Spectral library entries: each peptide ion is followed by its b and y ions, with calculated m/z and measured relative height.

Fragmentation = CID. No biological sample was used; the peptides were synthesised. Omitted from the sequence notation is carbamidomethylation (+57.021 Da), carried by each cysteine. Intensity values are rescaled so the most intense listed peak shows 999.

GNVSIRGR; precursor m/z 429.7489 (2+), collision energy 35
172.072	999	b2
175.119	274	y1
232.140	411	y2
251.166	98	y4^2+
271.140	215	b3
294.682	411	y5^2+
314.182	59	b6^2+
342.693	59	b7^2+
344.217	588	y6^2+
358.172	157	b4
388.242	137	y3
401.238	215	y7^2+
471.256	39	b5
501.326	274	y4
588.358	431	y5
627.357	274	b6
684.379	196	b7
687.426	78	y6

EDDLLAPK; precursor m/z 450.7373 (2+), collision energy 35
147.113	20	y1
244.166	310	y2
245.077	40	b2
315.203	999	y3
428.287	180	y4
541.371	30	y5
586.272	10	b5
656.398	30	y6
657.309	20	b6

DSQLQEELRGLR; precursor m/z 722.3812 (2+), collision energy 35
331.125	20	b3
345.224	30	y3
444.209	20	b4
557.322	20	y9^2+
614.410	60	y5
621.352	20	y10^2+
664.868	999	y11^2+
701.310	30	b6
743.452	20	y6
830.353	10	b7
1099.538	30	b9
1156.559	10	b10
1241.696	10	y10
1269.643	40	b11

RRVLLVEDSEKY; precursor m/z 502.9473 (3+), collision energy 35
182.081	60	y1
310.176	60	y2
369.261	20	b6^2+
433.782	70	b7^2+
491.740	759	y8^2+
526.251	140	y4
534.812	170	b9^2+
599.333	999	b10^2+
641.278	20	y5
663.380	749	b11^2+

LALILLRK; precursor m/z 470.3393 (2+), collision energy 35
147.113	40	y1
185.128	250	b2
265.195	20	y4^2+
298.213	390	b3
303.214	100	y2
321.737	50	y5^2+
378.279	999	y6^2+
397.287	20	b7^2+
411.297	170	b4
413.797	320	y7^2+
416.298	330	y3
524.381	70	b5
529.382	879	y4
637.465	20	b6
642.466	579	y5
755.550	330	y6
793.566	140	b7
826.587	50	y7

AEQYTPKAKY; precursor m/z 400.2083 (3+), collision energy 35
201.087	180	b2
303.684	10	y5^2+
329.146	20	b3
354.208	40	y6^2+
435.740	100	y7^2+
499.769	999	y8^2+
564.290	70	y9^2+
606.361	10	y5

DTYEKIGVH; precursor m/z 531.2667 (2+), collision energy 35
156.077	170	y1
217.082	90	b2
255.145	50	y2
277.176	20	y5^2+
312.167	200	y3
380.145	40	b3
423.229	999	y7^2+
425.251	310	y4
453.732	10	b8^2+
473.753	709	y8^2+
509.188	300	b4
553.346	500	y5
637.283	40	b5
682.388	639	y6
750.367	170	b6
807.388	60	b7
845.452	529	y7
906.457	450	b8

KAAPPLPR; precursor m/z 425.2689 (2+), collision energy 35
200.139	60	b2
271.176	170	b3
272.172	50	y2
290.184	220	y5^2+
325.703	40	y6^2+
368.229	10	b4
482.309	140	y4
578.366	40	b6
579.361	999	y5
650.398	629	y6
721.436	849	y7

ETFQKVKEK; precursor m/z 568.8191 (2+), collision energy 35
276.155	300	y2
404.250	250	y3
431.245	50	b7^2+
453.774	500	y7^2+
495.766	350	b8^2+
503.319	549	y4
504.298	999	y8^2+
506.225	350	b4
631.414	250	y5
634.320	150	b5
733.388	799	b6
759.472	150	y6
861.483	200	b7
906.541	150	y7
990.525	400	b8
1007.588	100	y8

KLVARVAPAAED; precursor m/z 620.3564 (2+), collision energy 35
242.186	20	b2
263.087	20	y2
334.124	30	y3
341.255	30	b3
369.753	30	b7^2+
405.162	20	y4
412.292	10	b4
418.279	20	b8^2+
453.798	150	b9^2+
489.316	370	b10^2+
502.214	679	y5
553.838	889	b11^2+
556.309	20	y11^2+
568.393	60	b5
573.251	110	y6
667.461	110	b6
738.498	999	b7
828.421	50	y8
835.551	40	b8
899.458	100	y9
906.588	100	b9
977.625	230	b10
998.527	260	y10
1111.611	220	y11